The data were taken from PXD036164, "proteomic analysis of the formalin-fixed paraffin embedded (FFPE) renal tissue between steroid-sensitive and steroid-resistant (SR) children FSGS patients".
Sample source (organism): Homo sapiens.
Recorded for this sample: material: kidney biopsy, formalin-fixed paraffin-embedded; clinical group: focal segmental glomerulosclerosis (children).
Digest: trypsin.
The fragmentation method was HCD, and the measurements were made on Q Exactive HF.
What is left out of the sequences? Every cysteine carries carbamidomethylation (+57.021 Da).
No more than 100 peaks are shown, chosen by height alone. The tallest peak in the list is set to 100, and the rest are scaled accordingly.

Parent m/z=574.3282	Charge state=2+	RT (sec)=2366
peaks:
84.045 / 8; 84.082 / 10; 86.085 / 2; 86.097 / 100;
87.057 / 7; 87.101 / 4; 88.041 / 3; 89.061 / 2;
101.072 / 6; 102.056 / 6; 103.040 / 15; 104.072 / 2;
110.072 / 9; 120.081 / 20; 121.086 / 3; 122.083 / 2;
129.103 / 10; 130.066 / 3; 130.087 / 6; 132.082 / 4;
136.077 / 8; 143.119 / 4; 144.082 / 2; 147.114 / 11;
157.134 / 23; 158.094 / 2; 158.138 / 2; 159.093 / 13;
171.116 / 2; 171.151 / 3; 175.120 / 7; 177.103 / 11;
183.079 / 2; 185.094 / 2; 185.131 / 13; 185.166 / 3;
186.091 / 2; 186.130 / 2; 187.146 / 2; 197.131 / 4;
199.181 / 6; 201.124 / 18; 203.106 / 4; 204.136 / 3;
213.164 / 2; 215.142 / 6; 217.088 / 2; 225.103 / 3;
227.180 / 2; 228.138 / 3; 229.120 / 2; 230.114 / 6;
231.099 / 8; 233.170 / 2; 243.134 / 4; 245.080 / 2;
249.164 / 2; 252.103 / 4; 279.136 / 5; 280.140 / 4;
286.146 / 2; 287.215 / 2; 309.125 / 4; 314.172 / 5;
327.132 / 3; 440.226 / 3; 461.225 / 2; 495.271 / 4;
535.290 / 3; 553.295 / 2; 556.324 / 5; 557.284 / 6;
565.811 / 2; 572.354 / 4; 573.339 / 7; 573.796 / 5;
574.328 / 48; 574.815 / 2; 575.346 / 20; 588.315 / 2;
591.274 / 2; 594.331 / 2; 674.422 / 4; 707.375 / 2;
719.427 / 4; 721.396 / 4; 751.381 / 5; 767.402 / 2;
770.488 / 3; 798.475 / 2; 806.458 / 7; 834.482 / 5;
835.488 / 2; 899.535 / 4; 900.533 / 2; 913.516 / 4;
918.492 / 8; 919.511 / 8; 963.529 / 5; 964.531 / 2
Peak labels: 84.045 -> imm E-H2O, 84.082 -> imm K-NH3, 86.097 -> imm L/I, 87.057 -> imm N, 87.101 -> imm L/I+i, 102.056 -> imm E, 129.103 -> y1-H2O, 130.087 -> y1-NH3, 147.114 -> y1, 157.134 -> a2, 158.138 -> a2+i, 185.131 -> b2, 314.172 -> b3, 565.811 -> prec-NH3^2, 574.328 -> prec^2, 721.396 -> y6, 770.488 -> y7-CH4SO, 834.482 -> y7, 835.488 -> y7+i, 963.529 -> y8, 964.531 -> y8+i
Peptide call: ALELNM(ox)LSLK (0.99)
Modifications: oxidation on M6
Elemental formula: C50H90N12O16S
Calculated mass: 1146.6318 Da
Mass error: +8.7 ppm
Species: Homo sapiens
Order not shown by the fragments: A1-L2, N5-L9